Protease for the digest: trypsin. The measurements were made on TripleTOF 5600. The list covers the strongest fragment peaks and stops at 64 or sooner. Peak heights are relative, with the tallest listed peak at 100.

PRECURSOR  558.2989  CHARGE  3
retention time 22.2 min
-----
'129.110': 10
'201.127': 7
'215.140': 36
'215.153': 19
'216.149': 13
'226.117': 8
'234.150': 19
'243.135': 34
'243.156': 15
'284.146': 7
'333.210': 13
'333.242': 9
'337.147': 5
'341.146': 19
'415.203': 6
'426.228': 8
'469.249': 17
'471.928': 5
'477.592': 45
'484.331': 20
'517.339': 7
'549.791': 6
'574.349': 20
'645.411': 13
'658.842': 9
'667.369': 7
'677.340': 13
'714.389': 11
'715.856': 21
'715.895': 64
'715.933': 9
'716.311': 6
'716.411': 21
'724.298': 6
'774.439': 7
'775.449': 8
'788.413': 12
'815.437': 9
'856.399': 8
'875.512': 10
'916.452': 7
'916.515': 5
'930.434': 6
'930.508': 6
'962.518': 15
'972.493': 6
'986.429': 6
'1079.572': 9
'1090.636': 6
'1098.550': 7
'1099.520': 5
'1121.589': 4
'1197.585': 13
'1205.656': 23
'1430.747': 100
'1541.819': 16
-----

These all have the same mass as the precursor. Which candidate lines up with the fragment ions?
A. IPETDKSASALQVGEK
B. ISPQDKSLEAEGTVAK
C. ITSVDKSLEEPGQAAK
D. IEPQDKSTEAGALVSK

D: IEPQDKSTEAGALVSK. The b and y ion matches total 1 for A, 2 for B, 2 for C and 15 for D.

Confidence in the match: near certain
Peak assignments: 215.140 is a2; 226.117 is int(PQ); 234.150 is y2; 243.135 is b2; 333.210 is y3; 341.146 is int(PQD); 469.249 is int(PQDK); 477.592 is y14+++; 517.339 is y5; 574.349 is y6; 645.411 is y7; 658.842 is y13-NH3++; 667.369 is y13++; 715.895 is y14++; 774.439 is y8; 775.449 is y8 iso1; 875.512 is y9; 962.518 is y10; 1090.636 is y11; 1099.520 is b10; 1205.656 is y12; 1430.747 is y14; 1541.819 is y15-H2O